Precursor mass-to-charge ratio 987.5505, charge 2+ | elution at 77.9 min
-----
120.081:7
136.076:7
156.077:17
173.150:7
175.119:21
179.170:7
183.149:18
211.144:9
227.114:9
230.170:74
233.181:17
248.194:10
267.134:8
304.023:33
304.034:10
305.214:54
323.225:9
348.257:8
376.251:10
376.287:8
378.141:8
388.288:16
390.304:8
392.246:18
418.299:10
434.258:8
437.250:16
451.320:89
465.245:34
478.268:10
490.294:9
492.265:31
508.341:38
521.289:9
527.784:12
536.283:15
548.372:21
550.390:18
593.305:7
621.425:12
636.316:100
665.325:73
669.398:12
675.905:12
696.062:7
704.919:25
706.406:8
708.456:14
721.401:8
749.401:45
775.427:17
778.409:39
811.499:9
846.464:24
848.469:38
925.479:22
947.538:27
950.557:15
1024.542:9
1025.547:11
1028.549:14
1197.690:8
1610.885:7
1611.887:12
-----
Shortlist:
1. (tmtpro)-C(cam)AEIFVGGQSIGK(tmtpro) (prob. 99%)
Modifications: a TMTpro tag on the N-terminus, carbamidomethylation on C1 and a TMTpro tag on K13
Elemental formula: C75[13C]14H146N18[15N]4O25S
Calculated mass: 1973.0901 Da
Precursor mass error: -1.9 ppm
Bonds covered: 10 of 12
Measured neutral mass: 1973.086 Da
Peak labels: y1 (451.320), y2 (508.341), y3 (621.425), y4 (708.456), y7 (950.557), b1 (465.245), b2 (536.283), b3 (665.325), b4 (778.409), b5 (925.479), b6 (1024.542), a1 (437.250), immonium F (120.081), tag ion (305.214), b6 iso1 (1025.547)

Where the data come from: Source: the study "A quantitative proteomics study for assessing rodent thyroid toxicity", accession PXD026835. Sample origin: Rattus norvegicus. Tissue lysed in RIPA buffer with inhibitors; SP3 digestion with trypsin; TMTpro 16-plex labelling; two fractions; nano-LC (UltiMate 3000, NanoMate ESI) on Q Exactive HF, top-15 data-dependent acquisition. Recorded for this sample: strain: Wistar (RjHan:WI), male; material: liver; fraction: 1. Peptides were produced with trypsin as the protease. Spectra were recorded on Q Exactive HF using HCD fragmentation.